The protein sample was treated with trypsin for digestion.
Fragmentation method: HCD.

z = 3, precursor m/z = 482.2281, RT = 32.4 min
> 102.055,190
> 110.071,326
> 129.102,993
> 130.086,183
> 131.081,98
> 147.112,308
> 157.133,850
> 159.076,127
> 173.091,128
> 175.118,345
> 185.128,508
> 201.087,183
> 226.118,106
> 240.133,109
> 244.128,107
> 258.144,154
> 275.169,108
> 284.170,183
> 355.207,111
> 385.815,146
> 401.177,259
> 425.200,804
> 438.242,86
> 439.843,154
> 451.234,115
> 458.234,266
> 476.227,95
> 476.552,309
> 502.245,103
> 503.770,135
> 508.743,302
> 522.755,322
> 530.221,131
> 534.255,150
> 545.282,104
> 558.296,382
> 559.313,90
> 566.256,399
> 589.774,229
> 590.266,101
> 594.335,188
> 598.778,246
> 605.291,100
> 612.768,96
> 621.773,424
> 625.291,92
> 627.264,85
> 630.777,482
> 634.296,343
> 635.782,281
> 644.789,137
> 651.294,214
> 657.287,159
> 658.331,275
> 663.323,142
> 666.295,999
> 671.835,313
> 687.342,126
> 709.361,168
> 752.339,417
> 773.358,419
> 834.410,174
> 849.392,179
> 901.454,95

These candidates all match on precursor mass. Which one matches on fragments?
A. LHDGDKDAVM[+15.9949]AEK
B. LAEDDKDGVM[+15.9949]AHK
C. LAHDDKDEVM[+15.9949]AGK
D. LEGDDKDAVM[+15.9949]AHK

B, peptide LAEDDKDGVM[+15.9949]AHK. A count of matched b and y ions gives 3 for A, 13 for B, 5 for C and 6 for D.

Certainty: 0.99
Fragment ions:
147.112: y1
284.170: y2
355.207: y3
502.245: y4
658.331: y6
773.358: y7
901.454: y8
451.234: y8++
508.743: y9++
566.256: y10++
630.777: y11++
666.295: y12++
185.128: b2
129.102: y1-H2O
130.086: y1-NH3
438.242: y4-CH4SO
594.335: y6-CH4SO
709.361: y7-CH4SO
534.255: y10-CH4SO++
598.778: y11-CH4SO++
621.773: y11-H2O++
634.296: y12-CH4SO++
657.287: y12-H2O++
157.133: a2
476.227: p-H2O+++
476.552: p-NH3+++
173.091: AE-CO internal
201.087: AE internal
244.128: DK internal
102.055: E immonium
110.071: H immonium